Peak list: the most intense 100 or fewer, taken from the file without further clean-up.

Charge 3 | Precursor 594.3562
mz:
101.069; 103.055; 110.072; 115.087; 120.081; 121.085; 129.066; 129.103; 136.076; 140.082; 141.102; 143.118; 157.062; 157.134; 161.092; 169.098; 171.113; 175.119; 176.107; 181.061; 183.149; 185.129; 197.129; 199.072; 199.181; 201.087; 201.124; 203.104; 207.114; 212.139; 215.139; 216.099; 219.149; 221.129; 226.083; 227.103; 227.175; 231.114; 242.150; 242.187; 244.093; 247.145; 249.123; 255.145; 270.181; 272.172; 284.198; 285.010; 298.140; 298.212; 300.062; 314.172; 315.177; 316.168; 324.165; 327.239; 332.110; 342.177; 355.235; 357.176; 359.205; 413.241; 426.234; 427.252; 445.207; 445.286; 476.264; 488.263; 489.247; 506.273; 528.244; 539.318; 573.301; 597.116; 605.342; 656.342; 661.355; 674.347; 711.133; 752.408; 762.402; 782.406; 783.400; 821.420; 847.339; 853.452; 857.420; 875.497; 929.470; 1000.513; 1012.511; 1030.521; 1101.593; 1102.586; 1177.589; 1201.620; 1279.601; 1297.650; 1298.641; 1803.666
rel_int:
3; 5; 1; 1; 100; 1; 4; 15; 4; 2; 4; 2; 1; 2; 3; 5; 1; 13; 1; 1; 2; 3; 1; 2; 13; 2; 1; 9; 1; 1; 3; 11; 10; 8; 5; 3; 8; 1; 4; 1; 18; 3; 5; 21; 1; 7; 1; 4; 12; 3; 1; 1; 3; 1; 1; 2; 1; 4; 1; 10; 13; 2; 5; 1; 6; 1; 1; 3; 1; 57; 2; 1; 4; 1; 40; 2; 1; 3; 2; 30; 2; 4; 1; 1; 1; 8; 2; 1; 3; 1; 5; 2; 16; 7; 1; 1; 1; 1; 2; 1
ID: IIAIGLVPELTSEAAKR (good, 90%)
Elemental formula: C80H141N21O24; Monoisotopic mass: 1780.0458 Da; Precursor mass error: +0.5 ppm; Share of listed intensity explained: 10%; Protein: Glutamate mutase (mutL2, S5ZZA6); Location: 76-92
Peak assignments: 175.119 (y1), 199.181 (a2), 227.175 (b2), 298.212 (b3), 445.286 (y4), 661.355 (y6), 762.402 (y7), 875.497 (y8), 1101.593 (y10)
Apparently also in the isolation window: NEIKPAEFTFVFSPR [z=3] - 244.093 (b2), 272.172 (y2), 357.176 (b3), 359.205 (y3), 506.273 (y4), 605.342 (y5), 752.408 (y6), 782.406 (b7), 853.452 (y7), 929.470 (b8), 1030.521 (b9), 1177.589 (b10), 1297.650 (y11)

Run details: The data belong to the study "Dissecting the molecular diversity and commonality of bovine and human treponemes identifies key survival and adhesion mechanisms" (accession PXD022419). Sample conditions: organism: Treponema pedis; material: cell pellet. Digested with trypsin. Mass spectrometer used: Q Exactive.